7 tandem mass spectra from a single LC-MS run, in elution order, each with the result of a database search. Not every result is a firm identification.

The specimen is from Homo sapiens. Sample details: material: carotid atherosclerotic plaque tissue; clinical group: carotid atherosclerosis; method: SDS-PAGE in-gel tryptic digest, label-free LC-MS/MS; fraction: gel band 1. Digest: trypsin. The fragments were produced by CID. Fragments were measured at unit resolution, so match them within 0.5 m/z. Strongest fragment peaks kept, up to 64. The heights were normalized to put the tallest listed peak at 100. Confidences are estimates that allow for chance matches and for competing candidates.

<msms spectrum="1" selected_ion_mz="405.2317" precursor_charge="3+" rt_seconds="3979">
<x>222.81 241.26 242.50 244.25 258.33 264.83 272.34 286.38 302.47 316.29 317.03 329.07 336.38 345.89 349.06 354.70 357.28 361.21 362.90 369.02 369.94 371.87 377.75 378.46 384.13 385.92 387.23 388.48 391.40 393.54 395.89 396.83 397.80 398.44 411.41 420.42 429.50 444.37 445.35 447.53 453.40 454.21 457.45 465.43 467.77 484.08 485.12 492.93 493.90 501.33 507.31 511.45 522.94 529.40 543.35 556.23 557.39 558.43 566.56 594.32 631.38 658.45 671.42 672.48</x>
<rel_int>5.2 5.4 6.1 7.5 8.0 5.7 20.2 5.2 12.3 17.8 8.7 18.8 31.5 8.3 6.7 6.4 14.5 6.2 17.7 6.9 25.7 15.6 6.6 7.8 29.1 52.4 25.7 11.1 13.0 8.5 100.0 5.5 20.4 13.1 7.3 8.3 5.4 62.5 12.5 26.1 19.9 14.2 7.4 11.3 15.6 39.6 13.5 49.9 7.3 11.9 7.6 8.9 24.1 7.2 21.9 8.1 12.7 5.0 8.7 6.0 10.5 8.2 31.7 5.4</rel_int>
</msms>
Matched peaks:
244.25,y2
272.34,y5++
336.38,b6++
357.28,y3
385.92,b7++
444.37,y4
445.35,y4 isotope
465.43,y8++
543.35,y5
556.23,b5
658.45,y6
671.42,b6
672.48,b6 isotope
Best match: VKGD(+57.02)VDVSLPK
Confidence: 45%
Not ruled out: (+57.02)-VKGDVDVSLPK (20%); VK(+57.02)GDVDVSLPK (5%); none of these (30%)
The peaks do not settle the modification site.

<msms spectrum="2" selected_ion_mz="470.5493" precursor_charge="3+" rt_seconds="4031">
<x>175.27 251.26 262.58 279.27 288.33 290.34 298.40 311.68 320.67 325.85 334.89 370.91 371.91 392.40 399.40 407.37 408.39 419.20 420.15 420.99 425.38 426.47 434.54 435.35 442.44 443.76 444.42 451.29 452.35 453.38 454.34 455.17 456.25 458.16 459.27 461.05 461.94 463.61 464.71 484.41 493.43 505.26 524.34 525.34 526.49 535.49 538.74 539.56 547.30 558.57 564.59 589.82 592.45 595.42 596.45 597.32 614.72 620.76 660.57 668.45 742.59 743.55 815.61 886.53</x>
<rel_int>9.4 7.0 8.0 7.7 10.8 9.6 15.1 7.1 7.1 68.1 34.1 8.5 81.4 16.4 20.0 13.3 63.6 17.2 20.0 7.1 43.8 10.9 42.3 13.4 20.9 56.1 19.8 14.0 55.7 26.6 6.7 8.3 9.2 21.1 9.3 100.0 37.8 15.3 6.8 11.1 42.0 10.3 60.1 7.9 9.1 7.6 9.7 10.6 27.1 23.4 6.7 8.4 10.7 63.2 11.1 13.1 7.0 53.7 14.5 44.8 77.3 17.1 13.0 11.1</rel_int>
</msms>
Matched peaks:
298.40,y5++
325.85,b6-H2O++
334.89,b6++
371.91,y6++
407.37,y7++ or y3-H2O
408.39,b7++
425.38,y3
426.47,y3 isotope
443.76,b8++
458.16,y8++
484.41,b9-H2O++
493.43,b9++
524.34,y4
525.34,y4 isotope
595.42,y5
596.45,y5 isotope
597.32,b5
668.45,b6
742.59,y6
743.55,y6 isotope
815.61,b7
886.53,b8
Best match: DH(+57.02)GETAFAVYDK
Confidence: 25%
Not ruled out: DHGE(+57.02)TAFAVYDK (20%); D(+57.02)HGETAFAVYDK (20%); none of these (35%)
The peaks do not settle the modification site.

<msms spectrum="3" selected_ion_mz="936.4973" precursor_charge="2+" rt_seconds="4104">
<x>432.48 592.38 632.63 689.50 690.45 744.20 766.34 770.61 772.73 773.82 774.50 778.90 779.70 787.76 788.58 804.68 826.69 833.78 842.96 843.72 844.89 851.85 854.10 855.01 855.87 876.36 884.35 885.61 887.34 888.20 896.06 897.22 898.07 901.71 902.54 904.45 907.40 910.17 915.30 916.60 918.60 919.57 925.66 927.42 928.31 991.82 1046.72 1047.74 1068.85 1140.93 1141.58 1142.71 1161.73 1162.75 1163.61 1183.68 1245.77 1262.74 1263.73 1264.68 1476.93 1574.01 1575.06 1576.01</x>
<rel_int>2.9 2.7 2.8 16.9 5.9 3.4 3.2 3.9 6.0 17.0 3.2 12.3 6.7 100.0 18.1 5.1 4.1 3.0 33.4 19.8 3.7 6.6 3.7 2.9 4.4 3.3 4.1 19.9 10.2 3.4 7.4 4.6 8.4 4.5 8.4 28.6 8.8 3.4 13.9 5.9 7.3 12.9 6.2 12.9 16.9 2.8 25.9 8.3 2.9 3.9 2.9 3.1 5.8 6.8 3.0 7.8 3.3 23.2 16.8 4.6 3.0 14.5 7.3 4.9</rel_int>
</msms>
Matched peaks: no ion series assigned
Best match: no confident match

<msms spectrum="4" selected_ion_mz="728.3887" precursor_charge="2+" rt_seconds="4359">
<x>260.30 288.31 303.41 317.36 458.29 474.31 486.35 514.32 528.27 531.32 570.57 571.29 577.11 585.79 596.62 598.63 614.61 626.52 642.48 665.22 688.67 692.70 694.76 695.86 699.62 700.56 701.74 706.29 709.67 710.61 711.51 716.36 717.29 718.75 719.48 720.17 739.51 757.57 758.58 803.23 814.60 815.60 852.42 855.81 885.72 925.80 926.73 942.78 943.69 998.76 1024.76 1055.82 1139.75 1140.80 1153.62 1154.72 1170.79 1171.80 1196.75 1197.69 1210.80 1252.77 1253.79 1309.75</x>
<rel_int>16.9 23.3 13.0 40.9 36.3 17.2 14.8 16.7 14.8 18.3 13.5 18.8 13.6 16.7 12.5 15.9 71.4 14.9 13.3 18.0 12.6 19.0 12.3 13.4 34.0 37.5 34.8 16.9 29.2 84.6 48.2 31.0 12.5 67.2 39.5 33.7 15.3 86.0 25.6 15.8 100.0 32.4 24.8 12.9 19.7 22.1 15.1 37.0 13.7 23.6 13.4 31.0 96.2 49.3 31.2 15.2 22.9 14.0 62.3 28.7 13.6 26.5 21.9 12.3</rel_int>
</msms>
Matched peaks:
260.30,y2
486.35,a5
514.32,b5
614.61,y11++
642.48,b6
699.62,b7
719.48,prec-H2O++
757.57,y6
758.58,y6 isotope
814.60,y7
815.60,y7 isotope
942.78,y8
943.69,y8 isotope
1024.76,b10
1055.82,y9
1170.79,y10
1171.80,y10 isotope
1196.75,b11
1197.69,b11 isotope
1210.80,y11-NH3
1309.75,b12
Best match: VEGDLKGPEVD(+57.02)IK
Confidence: 30%
Not ruled out: VEGDLKGPEVD(+57.02)LK (30%); VEGDLKGPE(+57.02)VDIK (5%); none of these (35%)

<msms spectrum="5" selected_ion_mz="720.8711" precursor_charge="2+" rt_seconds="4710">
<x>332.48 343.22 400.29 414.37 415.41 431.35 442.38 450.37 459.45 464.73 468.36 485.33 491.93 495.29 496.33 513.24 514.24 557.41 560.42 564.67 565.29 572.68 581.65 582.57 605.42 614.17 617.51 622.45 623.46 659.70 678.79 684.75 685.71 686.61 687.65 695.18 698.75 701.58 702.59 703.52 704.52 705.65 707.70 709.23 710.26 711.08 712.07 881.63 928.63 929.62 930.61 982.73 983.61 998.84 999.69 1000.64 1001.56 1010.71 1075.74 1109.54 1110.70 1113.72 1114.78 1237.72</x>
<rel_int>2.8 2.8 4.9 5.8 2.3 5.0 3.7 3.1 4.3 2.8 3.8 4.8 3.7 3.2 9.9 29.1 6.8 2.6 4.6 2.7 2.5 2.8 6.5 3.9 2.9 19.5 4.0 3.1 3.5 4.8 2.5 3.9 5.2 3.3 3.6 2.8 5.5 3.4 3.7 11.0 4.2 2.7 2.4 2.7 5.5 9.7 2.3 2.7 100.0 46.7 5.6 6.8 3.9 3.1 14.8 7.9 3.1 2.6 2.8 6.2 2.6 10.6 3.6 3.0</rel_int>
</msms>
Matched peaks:
332.48,y3
431.35,y4
442.38,b4
485.33,a5
495.29,b5-H2O
496.33,b5-NH3
513.24,b5
514.24,b5 isotope
560.42,y5
614.17,y11++
881.63,b8
928.63,y8
929.62,y8 isotope
999.69,y9
1000.64,y9 isotope
1010.71,b9
1109.54,b10
1110.70,b10 isotope
1113.72,y10
1114.78,y10 isotope
1237.72,b11
Best match: VDINAPD(+57.02)VEVQGK
Confidence: 70%
Not ruled out: none of these (30%)

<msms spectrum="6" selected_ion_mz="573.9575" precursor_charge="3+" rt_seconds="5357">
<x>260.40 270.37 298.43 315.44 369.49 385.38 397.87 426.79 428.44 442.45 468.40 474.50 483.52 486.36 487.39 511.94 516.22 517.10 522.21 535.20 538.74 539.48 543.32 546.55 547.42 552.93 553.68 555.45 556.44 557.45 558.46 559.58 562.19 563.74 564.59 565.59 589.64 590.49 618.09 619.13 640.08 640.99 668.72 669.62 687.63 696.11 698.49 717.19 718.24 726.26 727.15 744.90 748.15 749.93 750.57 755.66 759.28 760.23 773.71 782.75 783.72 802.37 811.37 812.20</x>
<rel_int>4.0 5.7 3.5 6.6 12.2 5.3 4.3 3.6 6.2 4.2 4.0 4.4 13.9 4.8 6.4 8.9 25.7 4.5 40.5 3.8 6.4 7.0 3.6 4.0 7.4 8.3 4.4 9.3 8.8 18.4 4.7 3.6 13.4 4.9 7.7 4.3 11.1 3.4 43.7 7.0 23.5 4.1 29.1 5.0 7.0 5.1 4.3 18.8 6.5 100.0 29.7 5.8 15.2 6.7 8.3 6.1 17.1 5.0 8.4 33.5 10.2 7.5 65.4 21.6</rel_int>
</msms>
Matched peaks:
369.49,y7++
483.52,y9++ or b9-H2O++
486.36,b5
487.39,y5
522.21,y14+++
618.09,y11++
668.72,y12++
726.26,y13++
759.28,b14++
782.75,y14++
811.37,y15++
Best match: VGIDTPD(+57.02)IDIHGPEGK
Confidence: 40%
Not ruled out: VGIDTPDIDIH(+57.02)GPEGK (10%); VGIDTPDID(+57.02)IHGPEGK (5%); none of these (45%)
The peaks do not settle the modification site.

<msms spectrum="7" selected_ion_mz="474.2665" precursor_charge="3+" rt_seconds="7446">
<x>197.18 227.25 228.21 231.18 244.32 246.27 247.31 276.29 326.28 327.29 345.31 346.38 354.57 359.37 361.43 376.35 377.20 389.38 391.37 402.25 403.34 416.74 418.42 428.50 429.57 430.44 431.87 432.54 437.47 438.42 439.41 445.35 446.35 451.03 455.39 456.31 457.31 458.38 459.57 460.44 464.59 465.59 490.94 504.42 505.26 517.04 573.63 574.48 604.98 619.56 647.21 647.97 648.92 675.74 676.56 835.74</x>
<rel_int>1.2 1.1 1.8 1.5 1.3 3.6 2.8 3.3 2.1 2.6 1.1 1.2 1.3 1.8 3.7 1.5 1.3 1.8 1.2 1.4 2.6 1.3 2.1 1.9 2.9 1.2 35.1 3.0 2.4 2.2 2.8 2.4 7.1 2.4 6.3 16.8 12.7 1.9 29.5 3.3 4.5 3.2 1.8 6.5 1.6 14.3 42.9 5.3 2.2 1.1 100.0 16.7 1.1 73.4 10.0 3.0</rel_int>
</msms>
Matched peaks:
276.29,b3
431.87,y10+++
459.57,y7++ or b8++
517.04,y8++
573.63,y9++
647.21,y10++
675.74,y11++
Best match: AGFLDLKD(+57.02)FLPK
Confidence: 55%
Not ruled out: AGFLD(+57.02)LKDFLPK (15%); none of these (30%)
The peaks do not settle the modification site.